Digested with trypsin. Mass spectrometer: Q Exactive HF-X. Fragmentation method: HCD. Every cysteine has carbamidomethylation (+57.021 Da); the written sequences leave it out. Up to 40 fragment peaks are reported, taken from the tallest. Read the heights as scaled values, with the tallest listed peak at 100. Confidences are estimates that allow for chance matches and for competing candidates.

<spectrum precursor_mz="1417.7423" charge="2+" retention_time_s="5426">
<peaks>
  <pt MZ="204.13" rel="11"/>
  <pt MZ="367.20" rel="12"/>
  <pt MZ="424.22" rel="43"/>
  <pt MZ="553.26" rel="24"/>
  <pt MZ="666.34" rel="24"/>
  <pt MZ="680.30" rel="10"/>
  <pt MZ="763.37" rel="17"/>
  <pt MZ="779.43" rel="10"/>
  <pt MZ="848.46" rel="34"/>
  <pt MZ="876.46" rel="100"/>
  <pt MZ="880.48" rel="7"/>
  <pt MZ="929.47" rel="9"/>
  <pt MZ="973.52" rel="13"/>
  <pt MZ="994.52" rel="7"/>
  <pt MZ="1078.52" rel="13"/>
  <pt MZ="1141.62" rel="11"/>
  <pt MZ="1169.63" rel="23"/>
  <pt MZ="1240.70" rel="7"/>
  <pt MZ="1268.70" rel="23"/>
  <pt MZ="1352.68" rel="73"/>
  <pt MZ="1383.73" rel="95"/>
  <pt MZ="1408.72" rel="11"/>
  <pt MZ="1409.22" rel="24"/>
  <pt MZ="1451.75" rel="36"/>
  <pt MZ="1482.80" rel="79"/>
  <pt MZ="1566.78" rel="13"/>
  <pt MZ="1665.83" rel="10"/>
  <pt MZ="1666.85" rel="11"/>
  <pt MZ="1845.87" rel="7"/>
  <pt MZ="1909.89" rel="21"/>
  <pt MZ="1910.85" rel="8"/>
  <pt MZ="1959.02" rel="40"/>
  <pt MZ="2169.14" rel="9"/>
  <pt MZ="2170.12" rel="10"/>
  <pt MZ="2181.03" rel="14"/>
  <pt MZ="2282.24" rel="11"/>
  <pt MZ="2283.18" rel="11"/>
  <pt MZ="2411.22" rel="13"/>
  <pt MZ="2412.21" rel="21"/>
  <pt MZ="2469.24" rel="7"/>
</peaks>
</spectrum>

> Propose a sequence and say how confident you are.
RLSEYNLPPVVDVPGGFNTLLEGYGK (confident, 99%)

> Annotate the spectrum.
y2+ (204.13), y3+ (367.20), y4+ (424.22), y5+ (553.26), y6+ (666.34), b6+ (763.37), y7+ (779.43), a7+ (848.46), b7+ (876.46), y8+ (880.48), b8+ (973.52), y9+ (994.52), b21++ (1141.62), b10+ (1169.63), a11+ (1240.70), b11+ (1268.70), y13+ (1352.68), b12+ (1383.73), precursor-NH3++ (1409.22), y14+ (1451.75), b13+ (1482.80), y15+ (1566.78), y16+ (1665.83), y16+ isotope (1666.85), y19+ (1959.02), b20+ (2169.14)

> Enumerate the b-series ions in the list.
b6, b7, b8, b10, b11, b12, b13, b20 and b21.

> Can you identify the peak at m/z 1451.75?
It is y14+ at m/z 1451.75: the last 14 residues (VPGGFNTLLEGYGK), charge 1+.